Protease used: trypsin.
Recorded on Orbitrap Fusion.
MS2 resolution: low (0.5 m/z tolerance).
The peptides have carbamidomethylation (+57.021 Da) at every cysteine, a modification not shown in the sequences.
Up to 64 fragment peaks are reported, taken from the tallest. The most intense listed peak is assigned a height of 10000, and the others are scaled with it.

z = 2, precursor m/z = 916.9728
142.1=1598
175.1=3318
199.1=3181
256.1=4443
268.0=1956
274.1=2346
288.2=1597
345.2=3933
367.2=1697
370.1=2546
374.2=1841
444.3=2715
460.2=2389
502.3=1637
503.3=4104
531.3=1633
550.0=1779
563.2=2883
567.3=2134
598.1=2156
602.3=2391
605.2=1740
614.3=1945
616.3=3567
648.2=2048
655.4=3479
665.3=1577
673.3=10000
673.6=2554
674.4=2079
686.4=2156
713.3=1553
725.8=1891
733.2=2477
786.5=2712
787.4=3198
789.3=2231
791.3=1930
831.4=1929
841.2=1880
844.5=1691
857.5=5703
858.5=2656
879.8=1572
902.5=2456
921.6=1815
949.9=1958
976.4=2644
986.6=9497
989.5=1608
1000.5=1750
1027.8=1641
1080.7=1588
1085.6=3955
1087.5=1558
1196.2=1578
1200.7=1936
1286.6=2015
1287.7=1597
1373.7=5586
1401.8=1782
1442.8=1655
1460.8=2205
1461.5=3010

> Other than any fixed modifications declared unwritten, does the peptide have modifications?
The answer is no.

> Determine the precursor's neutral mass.
The value is 1831.931 Da, the product of (m/z − 1.00728) and 2.

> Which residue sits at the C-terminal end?
It is arginine (R).

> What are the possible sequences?
DTGVSSSNVEAIGLTVQR
Reliability: almost certain
Close rivals: n/a

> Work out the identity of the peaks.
{"y6": 673.3, "y9": 986.6, "y8": 857.5, "y13": 1373.7, "b3-H2O": 256.1, "y4": 503.3, "y10": 1085.6, "a4": 345.2, "y5": 616.3, "y6-H2O": 655.4, "y1": 175.1, "b2-H2O": 199.1, "y7": 786.5, "y8 iso1": 858.5, "b10": 976.4, "b5": 460.2, "b3": 274.1, "y14": 1460.8, "y12": 1286.6, "y14-H2O": 1442.8, "y12 iso1": 1287.7}